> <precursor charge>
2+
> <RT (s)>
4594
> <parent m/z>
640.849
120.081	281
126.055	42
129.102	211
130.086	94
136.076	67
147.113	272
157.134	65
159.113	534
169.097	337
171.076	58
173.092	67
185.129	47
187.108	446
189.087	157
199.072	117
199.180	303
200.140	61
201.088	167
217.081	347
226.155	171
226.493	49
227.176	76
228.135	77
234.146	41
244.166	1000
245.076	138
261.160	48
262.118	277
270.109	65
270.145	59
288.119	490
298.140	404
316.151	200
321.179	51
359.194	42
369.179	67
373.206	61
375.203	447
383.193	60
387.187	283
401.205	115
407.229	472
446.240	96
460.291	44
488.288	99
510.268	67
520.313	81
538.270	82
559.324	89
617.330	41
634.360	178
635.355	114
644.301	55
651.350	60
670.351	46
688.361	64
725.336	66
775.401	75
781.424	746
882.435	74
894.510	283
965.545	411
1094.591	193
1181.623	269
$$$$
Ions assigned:
| m/z | ion |
|---|---|
| 147.113 | y1 |
| 244.166 | y2 |
| 407.229 | y3 |
| 520.313 | y4 |
| 634.360 | y5 |
| 781.424 | y6 |
| 894.510 | y7 |
| 965.545 | y8 |
| 1094.591 | y9 |
| 1181.623 | y10 |
| 187.108 | b2 |
| 316.151 | b3 |
| 387.187 | b4 |
| 129.102 | y1-H2O |
| 130.086 | y1-NH3 |
| 226.155 | y2-H2O |
| 617.330 | y5-NH3 |
| 169.097 | b2-H2O |
| 298.140 | b3-H2O |
| 369.179 | b4-H2O |
| 159.113 | a2 |
| 359.194 | a4 |
| 157.134 | internal AI-CO |
| 173.092 | internal EA-CO |
| 185.129 | internal AI |
| 189.087 | internal SE-CO |
| 199.072 | internal SE-H2O |
| 200.140 | internal NI-CO |
| 201.088 | internal EA |
| 217.081 | internal SE |
| 228.135 | internal NI |
| 261.160 | internal IF |
| 262.118 | internal FN |
| 270.109 | internal SEA-H2O |
| 288.119 | internal SEA |
| 375.203 | internal IFN |
| 401.205 | internal SEAI |
| 446.240 | internal AIFN |
| 488.288 | internal IFNI |
| 538.270 | internal FNIY |
| 120.081 | imm F |
| 136.076 | imm Y |
Best match: VSEAIFNIYPK
Match probability: 0.99
Chemical formula: C61H93N13O17 | Calculated mass: 1279.6812 Da | Intensity explained: 85% | Backbone bonds with an ion: 10 of 10 | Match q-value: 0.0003 | Protein: Mitochondrial phosphate carrier protein (MIR1_2, A0ABP0CL99) | Position in protein: 201-211 | Precursor neutral mass: 1279.683 Da | Order taken from the database: none

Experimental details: Sampled organism(s): Sporothrix sp. Digestion protease: trypsin. Which instrument and fragmentation? Orbitrap Exploris 480 and HCD.